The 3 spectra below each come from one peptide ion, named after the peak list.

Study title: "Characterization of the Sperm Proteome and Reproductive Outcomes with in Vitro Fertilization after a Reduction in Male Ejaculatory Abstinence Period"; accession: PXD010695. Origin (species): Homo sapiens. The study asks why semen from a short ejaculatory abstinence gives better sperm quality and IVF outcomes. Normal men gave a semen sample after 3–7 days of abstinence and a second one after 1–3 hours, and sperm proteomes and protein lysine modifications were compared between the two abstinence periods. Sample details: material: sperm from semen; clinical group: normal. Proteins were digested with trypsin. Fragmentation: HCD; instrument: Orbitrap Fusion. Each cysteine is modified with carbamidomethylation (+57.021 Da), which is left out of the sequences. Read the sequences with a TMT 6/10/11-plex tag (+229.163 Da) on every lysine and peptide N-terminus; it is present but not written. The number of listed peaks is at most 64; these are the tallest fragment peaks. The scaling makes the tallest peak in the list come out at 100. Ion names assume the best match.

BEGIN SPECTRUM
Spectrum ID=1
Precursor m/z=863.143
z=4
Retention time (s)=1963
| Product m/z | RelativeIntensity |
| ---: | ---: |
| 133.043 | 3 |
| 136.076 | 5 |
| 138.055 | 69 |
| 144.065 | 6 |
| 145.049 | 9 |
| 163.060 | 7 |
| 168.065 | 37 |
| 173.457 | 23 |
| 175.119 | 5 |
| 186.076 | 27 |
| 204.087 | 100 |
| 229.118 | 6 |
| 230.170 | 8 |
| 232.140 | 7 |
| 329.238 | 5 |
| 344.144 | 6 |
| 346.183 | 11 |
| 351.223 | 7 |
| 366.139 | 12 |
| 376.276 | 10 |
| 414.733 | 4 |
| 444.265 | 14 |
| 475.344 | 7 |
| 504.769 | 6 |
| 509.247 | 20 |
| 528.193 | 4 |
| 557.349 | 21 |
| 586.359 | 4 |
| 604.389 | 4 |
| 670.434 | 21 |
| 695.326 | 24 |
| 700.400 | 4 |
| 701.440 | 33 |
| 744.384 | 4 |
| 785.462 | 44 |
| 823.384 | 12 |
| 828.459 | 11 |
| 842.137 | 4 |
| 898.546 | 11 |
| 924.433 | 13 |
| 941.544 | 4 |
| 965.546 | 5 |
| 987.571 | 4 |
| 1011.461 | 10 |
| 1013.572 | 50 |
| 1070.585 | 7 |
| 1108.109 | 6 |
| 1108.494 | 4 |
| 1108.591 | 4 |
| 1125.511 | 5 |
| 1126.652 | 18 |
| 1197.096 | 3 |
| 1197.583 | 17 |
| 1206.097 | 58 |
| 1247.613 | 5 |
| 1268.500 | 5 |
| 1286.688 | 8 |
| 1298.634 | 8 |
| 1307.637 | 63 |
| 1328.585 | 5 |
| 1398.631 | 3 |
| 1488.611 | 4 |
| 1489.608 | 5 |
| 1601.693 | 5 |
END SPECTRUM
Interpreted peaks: 175.119 -> y1+ | 232.140 -> y2+ | 346.183 -> y3+ | 509.247 -> y4+ | 695.326 -> y5+ | 823.384 -> y6+ | 924.433 -> y7+ | 1011.461 -> y8+ | 1125.511 -> y9+ | 1398.631 -> y11+ | 329.238 -> b1+ | 444.265 -> b2+ | 557.349 -> b3+ | 670.434 -> b4+ | 785.462 -> b5+ | 898.546 -> b6+ | 1013.572 -> b7+ | 1126.652 -> b8+ | 1286.688 -> b9+ | 1268.500 -> y10-NH3+ | 138.055 -> ox HexNAc fragment | 144.065 -> ox HexNAc fragment | 168.065 -> ox HexNAc-2H2O | 186.076 -> ox HexNAc-H2O | 204.087 -> ox HexNAc | 366.139 -> ox HexHexNAc | 528.193 -> ox Hex2HexNAc | 1206.097 -> Y0++ | 1307.637 -> Y1++ | 229.118 -> internal DL | 344.144 -> internal DLD | 133.043 -> Imm-C(cam) | 136.076 -> Imm-Y | 230.170 -> whole tag
Top hit: VDLIDLDLCNSTQWYNGR carrying about 1038 Da of N-glycan of unsettled composition
Certainty: 0.90

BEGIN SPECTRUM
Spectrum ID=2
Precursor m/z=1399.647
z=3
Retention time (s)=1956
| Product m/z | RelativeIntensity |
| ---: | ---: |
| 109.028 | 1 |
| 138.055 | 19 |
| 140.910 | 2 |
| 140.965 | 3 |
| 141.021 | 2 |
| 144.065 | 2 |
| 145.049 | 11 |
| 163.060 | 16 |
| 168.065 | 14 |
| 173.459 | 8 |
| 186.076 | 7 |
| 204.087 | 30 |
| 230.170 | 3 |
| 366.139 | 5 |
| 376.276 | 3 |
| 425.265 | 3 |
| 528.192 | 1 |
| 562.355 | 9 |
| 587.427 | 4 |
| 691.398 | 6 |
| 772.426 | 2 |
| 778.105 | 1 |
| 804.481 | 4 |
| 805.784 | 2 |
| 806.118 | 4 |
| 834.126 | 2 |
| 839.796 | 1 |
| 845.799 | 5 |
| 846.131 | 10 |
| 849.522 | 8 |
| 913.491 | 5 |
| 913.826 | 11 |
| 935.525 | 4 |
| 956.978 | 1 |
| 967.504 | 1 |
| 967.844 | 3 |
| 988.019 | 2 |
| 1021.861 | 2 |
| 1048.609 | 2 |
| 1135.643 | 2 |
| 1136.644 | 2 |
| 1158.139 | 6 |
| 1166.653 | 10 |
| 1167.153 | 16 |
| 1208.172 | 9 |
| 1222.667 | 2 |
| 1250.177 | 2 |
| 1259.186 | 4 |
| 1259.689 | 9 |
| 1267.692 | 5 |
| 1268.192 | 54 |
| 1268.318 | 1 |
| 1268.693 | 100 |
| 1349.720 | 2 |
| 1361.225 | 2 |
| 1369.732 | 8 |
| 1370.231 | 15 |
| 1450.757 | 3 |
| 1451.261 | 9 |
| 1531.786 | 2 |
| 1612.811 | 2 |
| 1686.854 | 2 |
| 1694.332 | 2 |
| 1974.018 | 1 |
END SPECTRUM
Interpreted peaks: 376.276 -> y1+ | 562.355 -> y2+ | 691.398 -> y3+ | 804.481 -> y4+ | 935.525 -> y5+ | 1048.609 -> y6+ | 1135.643 -> y7+ | 1222.667 -> y8+ | 1369.732 -> y9+ | 587.427 -> b1+ | 849.522 -> b3+ | 425.265 -> b3++ | 138.055 -> ox HexNAc fragment | 144.065 -> ox HexNAc fragment | 168.065 -> ox HexNAc-2H2O | 186.076 -> ox HexNAc-H2O | 204.087 -> ox HexNAc | 366.139 -> ox HexHexNAc | 528.192 -> ox Hex2HexNAc | 778.105 -> Y0+++ | 845.799 -> Y1+++ | 913.491 -> Y2+++ | 967.504 -> Y3+++ | 1166.653 -> Y0++ | 1268.192 -> Y1++ | 1450.757 -> Y3++ | 1531.786 -> Y4++ | 1612.811 -> Y5++ | 230.170 -> whole tag | 846.131 -> Y1+++ iso1 | 913.826 -> Y2+++ iso1 | 967.844 -> Y3+++ iso1 | 1136.644 -> y7+ iso1 | 1167.153 -> Y0++ iso1 | 1268.693 -> Y1++ iso1 | 1451.261 -> Y3++ iso1
Top hit: KFDN(HexNAc2Hex9)FSSLMLEWK
Certainty: 0.90
Species: Homo sapiens

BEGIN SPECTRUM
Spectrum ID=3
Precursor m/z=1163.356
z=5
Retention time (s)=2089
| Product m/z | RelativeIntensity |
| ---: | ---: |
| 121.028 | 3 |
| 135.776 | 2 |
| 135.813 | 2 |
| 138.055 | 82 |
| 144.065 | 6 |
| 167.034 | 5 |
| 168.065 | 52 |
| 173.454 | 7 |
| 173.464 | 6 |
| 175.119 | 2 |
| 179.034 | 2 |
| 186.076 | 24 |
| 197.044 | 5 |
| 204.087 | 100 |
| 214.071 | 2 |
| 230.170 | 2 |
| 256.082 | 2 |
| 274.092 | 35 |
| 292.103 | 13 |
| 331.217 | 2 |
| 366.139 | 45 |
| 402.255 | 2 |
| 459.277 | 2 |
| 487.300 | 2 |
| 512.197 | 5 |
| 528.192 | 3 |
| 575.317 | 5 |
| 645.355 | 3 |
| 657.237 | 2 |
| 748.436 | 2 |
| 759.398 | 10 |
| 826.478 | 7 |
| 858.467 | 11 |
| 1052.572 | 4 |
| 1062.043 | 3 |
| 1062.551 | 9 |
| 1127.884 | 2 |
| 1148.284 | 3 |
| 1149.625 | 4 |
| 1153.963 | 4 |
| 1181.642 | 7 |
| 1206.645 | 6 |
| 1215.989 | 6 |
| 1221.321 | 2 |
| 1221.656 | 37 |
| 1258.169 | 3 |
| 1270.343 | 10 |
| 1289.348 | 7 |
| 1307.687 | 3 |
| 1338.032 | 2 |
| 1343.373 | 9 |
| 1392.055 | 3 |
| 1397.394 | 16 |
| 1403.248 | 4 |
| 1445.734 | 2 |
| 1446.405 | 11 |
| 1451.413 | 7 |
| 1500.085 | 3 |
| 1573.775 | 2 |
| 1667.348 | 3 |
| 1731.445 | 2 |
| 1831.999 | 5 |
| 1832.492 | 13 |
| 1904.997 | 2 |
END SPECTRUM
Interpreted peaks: 175.119 -> y1+ | 487.300 -> y5+ | 826.478 -> y8+ | 1052.572 -> y10+ | 1149.625 -> y11+ | 575.317 -> y11++ | 1206.645 -> y12+ | 1307.687 -> y13+ | 331.217 -> b1+ | 402.255 -> b2+ | 459.277 -> b3+ | 645.355 -> b4+ | 759.398 -> b5+ | 858.467 -> b6+ | 748.436 -> b12++ | 138.055 -> ox HexNAc fragment | 144.065 -> ox HexNAc fragment | 168.065 -> ox HexNAc-2H2O | 186.076 -> ox HexNAc-H2O | 204.087 -> ox HexNAc | 274.092 -> ox NeuAc-H2O | 292.103 -> ox NeuAc | 366.139 -> ox HexHexNAc | 512.197 -> ox HexHexNAcFuc | 528.192 -> ox Hex2HexNAc | 657.237 -> ox HexHexNAcNeuAc | 1153.963 -> Y0+++ | 1221.656 -> Y1+++ | 1270.343 -> Y1+Fuc+++ | 1289.348 -> Y2+++ | 1338.032 -> Y2+Fuc+++ | 1343.373 -> Y3+++ | 1397.394 -> Y4+++ | 1451.413 -> Y5+++ | 1904.997 -> Y1+Fuc++ | 230.170 -> whole tag
Top hit: TAGWNVPIGTLRPFLN(HexNAc4Hex5Fuc1NeuAc2)WTGPPEPIEAAVAR with an M+2 precursor
Certainty: 0.90
Species: Homo sapiens